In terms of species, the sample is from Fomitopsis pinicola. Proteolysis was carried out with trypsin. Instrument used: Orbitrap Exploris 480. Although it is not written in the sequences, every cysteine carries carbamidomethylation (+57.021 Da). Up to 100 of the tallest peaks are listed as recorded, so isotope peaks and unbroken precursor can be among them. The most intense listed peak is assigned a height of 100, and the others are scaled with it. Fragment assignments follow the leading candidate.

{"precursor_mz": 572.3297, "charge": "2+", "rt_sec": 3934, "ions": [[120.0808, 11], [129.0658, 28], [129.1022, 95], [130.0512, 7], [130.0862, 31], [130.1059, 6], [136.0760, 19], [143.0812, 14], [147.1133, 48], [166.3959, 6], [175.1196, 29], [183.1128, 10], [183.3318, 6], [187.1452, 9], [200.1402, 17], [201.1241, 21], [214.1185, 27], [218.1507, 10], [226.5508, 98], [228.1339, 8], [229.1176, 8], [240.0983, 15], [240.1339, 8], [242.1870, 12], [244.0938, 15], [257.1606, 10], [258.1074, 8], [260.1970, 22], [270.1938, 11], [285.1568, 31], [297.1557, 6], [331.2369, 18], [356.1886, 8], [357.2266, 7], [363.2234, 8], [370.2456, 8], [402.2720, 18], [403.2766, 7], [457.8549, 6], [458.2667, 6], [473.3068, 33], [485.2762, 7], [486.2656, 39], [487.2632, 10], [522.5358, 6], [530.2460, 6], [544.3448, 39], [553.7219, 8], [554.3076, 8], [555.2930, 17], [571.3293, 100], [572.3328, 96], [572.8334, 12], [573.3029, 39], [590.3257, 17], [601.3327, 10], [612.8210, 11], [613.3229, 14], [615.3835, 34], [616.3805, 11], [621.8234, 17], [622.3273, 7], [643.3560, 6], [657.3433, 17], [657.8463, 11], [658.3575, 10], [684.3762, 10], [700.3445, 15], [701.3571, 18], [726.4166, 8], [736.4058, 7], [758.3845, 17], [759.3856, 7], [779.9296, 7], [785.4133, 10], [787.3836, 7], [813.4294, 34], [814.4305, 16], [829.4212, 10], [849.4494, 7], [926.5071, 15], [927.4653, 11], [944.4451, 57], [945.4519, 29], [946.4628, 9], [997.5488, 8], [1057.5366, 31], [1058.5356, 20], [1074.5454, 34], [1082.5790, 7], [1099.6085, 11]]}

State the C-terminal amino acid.
Lysine, i.e. K.

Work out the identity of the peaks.
| m/z | ion |
|---|---|
| 147.11 | y1 |
| 218.15 | y2 |
| 331.24 | y3 |
| 700.34 | b6 |
| 813.43 | b7 |
| 926.51 | b8 |
| 997.55 | b9 |
| 129.10 | y1-H2O |
| 130.09 | y1-NH3 |
| 200.14 | y2-H2O |
| 201.12 | y2-NH3 |
| 572.33 | p++ |
| 120.08 | imm F |
| 130.11 | y1-H2O M+1 |
| 572.83 | p++ M+1 |
| 814.43 | b7 M+1 |

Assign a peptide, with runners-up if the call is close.
[Gln->pyro-Glu]-QRFDGIILAK
ID confidence: very strong, 99%
Other candidates: none